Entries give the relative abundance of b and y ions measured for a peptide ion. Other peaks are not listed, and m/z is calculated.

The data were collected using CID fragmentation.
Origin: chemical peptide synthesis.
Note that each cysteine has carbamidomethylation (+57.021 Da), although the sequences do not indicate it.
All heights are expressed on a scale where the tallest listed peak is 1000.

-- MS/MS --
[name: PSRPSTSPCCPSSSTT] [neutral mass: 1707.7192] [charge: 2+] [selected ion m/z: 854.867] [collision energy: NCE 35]
Peak m/z,height,annotation
308.145,1,y3
341.193,213,b3
395.177,12,y4
438.246,14,b4
482.209,18,y5
485.724,15,b9^2
525.278,71,b5
565.740,53,b10^2
579.262,657,y6
614.266,51,b11^2
626.326,178,b6
657.782,172,b12^2
701.298,283,b13^2
713.358,900,b7
739.293,269,y7
744.814,357,b14^2
762.825,78,y14^2
795.338,696,b15^2
806.341,102,y15^2
810.410,63,b8
899.323,24,y8
970.441,218,b9
996.376,1000,y9
1083.408,196,y10
1130.472,567,b10
1184.456,28,y11
1227.525,26,b11
1271.488,7,y12
1314.557,104,b12
1368.541,328,y13
1401.589,76,b13
1488.621,32,b14
1524.642,25,y14
1589.668,2,b15
1611.674,16,y15

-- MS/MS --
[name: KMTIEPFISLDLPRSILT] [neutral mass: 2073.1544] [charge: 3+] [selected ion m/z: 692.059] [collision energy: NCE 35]
Peak m/z,height,annotation
233.150,39,y2
260.143,2,b2
295.187,1,y5^2
343.713,10,y6^2
346.234,3,y3
350.689,1,b6^2
361.190,1,b3
400.255,10,y7^2
424.223,3,b7^2
433.266,5,y4
474.274,37,b4
480.765,10,b8^2
514.311,11,y9^2
524.281,27,b9^2
557.827,31,y10^2
580.823,51,b10^2
589.367,10,y5
603.317,52,b5
638.336,234,b11^2
686.420,178,y6
694.878,6,b12^2
700.370,2,b6
736.430,4,y13^2
743.405,11,b13^2
799.504,33,y7
821.455,38,b14^2
847.438,39,b7
857.493,5,y15^2
864.971,61,b15^2
914.531,115,y8
921.513,1000,b16^2
960.522,65,b8
973.537,4,y17^2
978.055,908,b17^2
1027.615,6,y9
1047.554,33,b9
1114.647,6,y10
1160.638,7,b10
1227.731,1,y11
1275.665,42,b11
1388.749,8,b12
1713.979,1,y15

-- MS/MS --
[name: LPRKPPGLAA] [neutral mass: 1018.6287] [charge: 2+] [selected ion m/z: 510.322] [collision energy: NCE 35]
Peak m/z,height,annotation
161.092,17,y2
211.144,13,b2
274.176,8,y3
296.700,5,b5^2
327.203,4,y7^2
331.198,45,y4
345.227,8,b6^2
367.245,76,b3
373.737,287,b7^2
405.253,30,y8^2
428.250,56,y5
430.279,932,b8^2
453.780,257,y9^2
465.798,1000,b9^2
495.340,229,b4
525.303,192,y6
592.393,44,b5
653.398,60,y7
689.446,36,b6
746.467,100,b7
809.499,23,y8
859.551,44,b8
906.552,13,y9
930.588,4,b9

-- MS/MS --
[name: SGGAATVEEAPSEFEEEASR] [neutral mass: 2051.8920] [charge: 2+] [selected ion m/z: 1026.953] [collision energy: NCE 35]
Peak m/z,height,annotation
333.188,6,y3
344.156,13,b5
445.204,21,b6
462.231,22,y4
544.273,33,b7
591.273,28,y5
626.278,9,y11^2
673.315,36,b8
720.316,59,y6
755.321,10,y13^2
802.358,80,b9
804.855,18,y14^2
855.379,284,y15^2
867.384,79,y7
873.395,216,b10
890.897,29,y16^2
926.416,9,y17^2
954.927,20,y18^2
970.448,25,b11
983.437,50,y19^2
996.427,69,y8
1057.480,13,b12
1083.459,23,y9
1180.512,1000,y10
1186.522,24,b13
1251.549,331,y11
1333.591,39,b14
1380.591,155,y12
1462.633,20,b15
1509.634,286,y13
1591.676,14,b16
1608.702,61,y14
1709.750,40,y15
1720.718,15,b17
1780.787,6,y16
1791.755,11,b18
1851.824,1,y17
1878.788,10,b19

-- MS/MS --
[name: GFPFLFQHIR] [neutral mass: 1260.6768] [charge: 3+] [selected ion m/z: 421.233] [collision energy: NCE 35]
Peak m/z,height,annotation
175.119,34,y1
205.097,1000,b2
213.135,10,y3^2
277.164,8,y4^2
288.203,24,y2
302.150,37,b3
350.698,38,y5^2
407.240,98,y6^2
449.218,3,b4
480.774,165,y7^2
487.748,9,b8^2
544.290,1,b9^2
553.320,15,y4
562.302,16,b5
602.835,1,y9^2
700.389,4,y5
709.371,4,b6
813.473,7,y6
960.541,3,y7

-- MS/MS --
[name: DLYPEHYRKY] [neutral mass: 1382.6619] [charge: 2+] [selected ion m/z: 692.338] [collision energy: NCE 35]
Peak m/z,height,annotation
229.118,51,b2
310.176,25,y2
378.172,1,b6^2
383.703,82,y5^2
392.182,36,b3
448.225,55,y6^2
459.703,1,b7^2
466.277,59,y3
489.234,8,b4
496.751,1000,y7^2
537.754,12,b8^2
578.283,522,y8^2
601.801,238,b9^2
618.277,8,b5
629.341,123,y4
634.825,406,y9^2
755.336,33,b6
766.399,202,y5
895.442,52,y6
918.399,28,b7
992.495,674,y7
1074.500,34,b8
1155.558,31,y8
1202.595,1,b9

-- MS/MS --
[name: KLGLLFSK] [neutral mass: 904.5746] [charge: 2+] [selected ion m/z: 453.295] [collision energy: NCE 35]
Peak m/z,height,annotation
147.113,29,y1
234.145,62,y2
242.186,47,b2
299.208,6,b3
336.726,2,b6^2
380.242,2,b7^2
381.213,85,y3
389.247,9,y7^2
412.292,37,b4
494.297,94,y4
525.376,50,b5
607.381,28,y5
664.403,849,y6
672.444,84,b6
759.476,126,b7
777.487,1000,y7

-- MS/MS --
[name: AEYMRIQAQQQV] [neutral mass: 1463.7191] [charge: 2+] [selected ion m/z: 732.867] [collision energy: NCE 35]
Peak m/z,height,annotation
246.145,35,y2
364.150,37,b3
374.203,111,y3
482.239,10,b8^2
495.191,15,b4
502.262,95,y4
546.269,25,b9^2
551.295,15,y9^2
573.299,289,y5
610.298,136,b10^2
632.827,113,y10^2
651.292,156,b5
674.327,1000,b11^2
697.348,47,y11^2
701.358,194,y6
764.376,206,b6
814.442,82,y7
892.435,644,b7
963.472,328,b8
970.543,50,y8
1091.530,402,b9
1101.583,26,y9
1219.589,230,b10
1264.647,9,y10

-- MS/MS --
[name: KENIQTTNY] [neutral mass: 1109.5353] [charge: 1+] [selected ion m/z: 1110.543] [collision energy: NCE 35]
Peak m/z,height,annotation
372.188,29,b3
397.172,26,y3
485.272,196,b4
498.219,17,y4
613.330,253,b5
626.278,123,y5
714.378,317,b6
739.362,64,y6
815.426,499,b7
853.405,78,y7
929.469,1000,b8
982.448,62,y8

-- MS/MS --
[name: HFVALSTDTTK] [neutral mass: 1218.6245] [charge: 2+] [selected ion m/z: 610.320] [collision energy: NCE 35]
Peak m/z,height,annotation
248.160,12,y2
283.145,4,y5^2
285.135,469,b2
328.182,23,b6^2
349.208,94,y3
383.203,7,y7^2
384.203,98,b3
436.219,11,b8^2
455.240,97,b4
464.235,35,y4
468.256,9,y9^2
537.267,11,b10^2
541.790,27,y10^2
565.283,53,y5
568.324,123,b5
652.315,140,y6
655.356,26,b6
756.404,26,b7
765.399,171,y7
836.436,477,y8
871.431,88,b8
935.504,1000,y9
972.479,21,b9
1073.526,33,b10
1082.573,268,y10

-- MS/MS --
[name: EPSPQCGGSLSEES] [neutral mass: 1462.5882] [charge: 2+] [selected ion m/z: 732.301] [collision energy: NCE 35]
Peak m/z,height,annotation
235.092,81,y2
314.135,36,b3
364.135,88,y3
411.187,5,b4
451.167,249,y4
539.246,331,b5
564.251,142,y5
651.283,108,y6
699.277,287,b6
708.305,114,y7
756.298,66,b7
765.326,145,y8
813.320,152,b8
900.352,225,b9
925.357,365,y9
1013.436,1000,b10
1053.415,6,y10
1100.468,465,b11
1150.468,106,y11
1229.510,594,b12
1358.553,27,b13